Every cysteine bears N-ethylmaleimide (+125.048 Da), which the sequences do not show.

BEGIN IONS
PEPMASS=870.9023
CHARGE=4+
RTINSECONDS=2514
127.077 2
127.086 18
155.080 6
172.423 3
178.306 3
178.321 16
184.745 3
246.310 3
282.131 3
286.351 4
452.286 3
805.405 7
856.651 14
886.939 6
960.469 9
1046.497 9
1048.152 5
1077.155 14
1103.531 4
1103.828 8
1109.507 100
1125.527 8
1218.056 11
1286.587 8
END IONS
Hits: {"GPPSQQQWHGQSAGDFYSTTTAPPRDNEPPAR": "fairly confident"}
Modifications: none
Monoisotopic mass: 3479.5879 Da
Matched intensity: 80%
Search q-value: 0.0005
Protein: FGENESH: predicted gene_17.86 protein (FGENESH: predicted gene_17.86, A0A0K3CRN6)
Residues: 31-62
Taxon: Rhodotorula toruloides
Measured neutral mass: 3479.580 Da
Order taken from the database: Q5-W8, G10-Q11, S12-D15, S18-R32
Annotated peaks: 1109.51 y30+++, 127.09 a2, 1077.16 y29+++, 856.65 y31++++, 1218.06 y23++, 960.47 y17++, 1046.50 b9, 1125.53 y21++, 1286.59 y24++, 805.41 y15++, 155.08 b2, 886.94 y16++, 1048.15 y28+++

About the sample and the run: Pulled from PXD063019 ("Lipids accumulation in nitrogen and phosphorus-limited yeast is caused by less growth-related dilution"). Species in the dataset: Yarrowia lipolytica and Rhodotorula toruloides. Recorded for this sample: strain: IFO0880; material: cells; method: label-free data-dependent acquisition, Orbitrap Fusion Lumos. Enzyme used for proteolysis: trypsin. Ion dissociation was performed by HCD.